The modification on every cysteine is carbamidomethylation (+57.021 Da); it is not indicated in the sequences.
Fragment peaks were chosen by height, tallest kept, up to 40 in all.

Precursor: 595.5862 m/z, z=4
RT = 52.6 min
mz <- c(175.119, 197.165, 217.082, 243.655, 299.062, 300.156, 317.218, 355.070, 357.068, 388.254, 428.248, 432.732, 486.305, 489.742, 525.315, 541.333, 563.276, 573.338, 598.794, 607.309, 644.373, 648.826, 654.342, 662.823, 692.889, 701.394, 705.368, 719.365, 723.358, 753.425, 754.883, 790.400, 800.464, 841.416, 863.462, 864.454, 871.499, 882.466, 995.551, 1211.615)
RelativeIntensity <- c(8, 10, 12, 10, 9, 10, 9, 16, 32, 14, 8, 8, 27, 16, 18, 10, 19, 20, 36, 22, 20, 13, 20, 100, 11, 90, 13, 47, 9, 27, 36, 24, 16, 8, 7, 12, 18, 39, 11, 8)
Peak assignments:
317.218	y3
388.254	y4
525.315	y5
753.425	y7
882.466	y8
995.551	y9
1211.615	y11
428.248	b4
541.333	b5
692.889	b13++
864.454	y8-H2O
432.732	y8-H2O++
654.342	y12-NH3++
790.400	y15-H2O++
300.156	int. LAD
Peptide matches:
1. KLADILKDTGLSEIEVEHAGLK (probable)
Mods: none
Monoisotopic mass: 2378.3057 Da
Precursor error: +4.2 ppm
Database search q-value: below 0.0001
Protein match: Biotin carboxyl carrier protein of acetyl-CoA carboxylase (CCNA_01960, A0A0H3C9I8)
Taxon: Caulobacter vibrioides
Order not shown by the fragments: K1-D4, L6-L11, S12-E13, V16-E17, G20-K22
Probably mixed in: LRDADAAAGHFAQIAAVGASPITR/4 at m/z 595.57, with y1 175.119, y4 486.305, y5 573.338, y6 644.373, y7 701.394, y8 800.464, b9 841.416, y9 871.499

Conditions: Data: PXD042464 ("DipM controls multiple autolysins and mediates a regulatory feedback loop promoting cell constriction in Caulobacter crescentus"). Organism(s): Caulobacter vibrioides. Recorded for this sample: strain: NA1000 derivative; material: cells; extract: anti-FLAG co-immunoprecipitation after formaldehyde crosslinking. Proteolysis was carried out with trypsin. Instrument = Q Exactive Plus; fragmentation = HCD.